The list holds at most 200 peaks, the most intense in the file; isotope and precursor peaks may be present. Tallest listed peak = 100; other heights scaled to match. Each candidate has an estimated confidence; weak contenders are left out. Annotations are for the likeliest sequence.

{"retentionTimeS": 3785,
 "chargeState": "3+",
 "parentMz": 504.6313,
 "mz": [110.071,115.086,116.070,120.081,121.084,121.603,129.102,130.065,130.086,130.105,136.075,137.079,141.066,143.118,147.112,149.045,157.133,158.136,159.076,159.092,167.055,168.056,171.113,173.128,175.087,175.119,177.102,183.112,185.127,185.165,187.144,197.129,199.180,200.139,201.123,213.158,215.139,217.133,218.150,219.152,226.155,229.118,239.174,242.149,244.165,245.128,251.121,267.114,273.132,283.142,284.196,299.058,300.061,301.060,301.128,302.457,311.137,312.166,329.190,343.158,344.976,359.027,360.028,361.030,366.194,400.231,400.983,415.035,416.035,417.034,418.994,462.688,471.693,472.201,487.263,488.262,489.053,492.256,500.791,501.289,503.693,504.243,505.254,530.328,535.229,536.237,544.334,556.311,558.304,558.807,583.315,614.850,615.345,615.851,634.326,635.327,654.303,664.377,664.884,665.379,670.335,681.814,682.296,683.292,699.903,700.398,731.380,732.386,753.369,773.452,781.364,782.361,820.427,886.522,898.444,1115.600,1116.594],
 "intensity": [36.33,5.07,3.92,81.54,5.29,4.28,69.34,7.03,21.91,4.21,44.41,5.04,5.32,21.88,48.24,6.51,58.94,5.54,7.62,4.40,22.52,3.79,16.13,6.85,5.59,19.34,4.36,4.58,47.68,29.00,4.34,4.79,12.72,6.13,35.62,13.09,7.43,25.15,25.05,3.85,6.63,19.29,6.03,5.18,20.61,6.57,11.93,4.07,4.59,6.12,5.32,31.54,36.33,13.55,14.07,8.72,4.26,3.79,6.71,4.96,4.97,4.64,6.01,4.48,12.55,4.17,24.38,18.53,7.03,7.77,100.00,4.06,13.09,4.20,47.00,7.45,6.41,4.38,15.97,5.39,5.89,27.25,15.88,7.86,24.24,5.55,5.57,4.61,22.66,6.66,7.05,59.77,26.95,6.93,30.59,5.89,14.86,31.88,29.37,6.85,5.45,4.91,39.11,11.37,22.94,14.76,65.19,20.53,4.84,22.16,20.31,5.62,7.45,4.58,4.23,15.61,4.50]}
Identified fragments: y1 +K = 147.112 | y2 +A = 218.150 | y6 = 530.328 | y8 +DK = 773.452 | y9 +L = 886.522 | y10 2+ +N = 500.791 | y11 +D = 1115.600 | y11 2+ = 558.304 | y12 2+ +L = 614.850 | y13 2+ +V = 664.377 | y14 2+ +A = 699.903 | b2 +LA = 185.127 | b3 +V = 284.196 | y1-H2O = 129.102 | y1-NH3 = 130.086 | y2-H2O = 200.139 | y2-NH3 = 201.123 | a2 = 157.133 | internal AAV = 242.149 | internal LDN = 343.158 | y1-H2O isotope = 130.105 | a2 isotope = 158.136 | y2 isotope = 219.152 | y10 2+ isotope = 501.289 | y11 2+ isotope = 558.807 | y13 2+ isotope = 664.884 | y11 isotope = 1116.594
Proposed peptides:
1. LAVLDNLDKAAAVAK: 99%
Mods: none
Calculated mass: 1510.8719 Da
Matched intensity: 31%
Species: Nasonia vitripennis
Probable co-eluting peptide: HYYAFVPFSAGPR [z=3] - y1 = 175.119 | b2 = 301.128 | y3 = 329.190 | y4 = 400.231 | y5 = 487.263 | b4 = 535.229 | y6 = 634.326 | b5 = 682.296 | y7 = 731.380 | b6 = 781.364

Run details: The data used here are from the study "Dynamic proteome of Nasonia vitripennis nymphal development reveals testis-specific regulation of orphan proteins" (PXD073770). Origin (species): Nasonia vitripennis. The peptides result from digestion with trypsin. MS used: Q Exactive HF.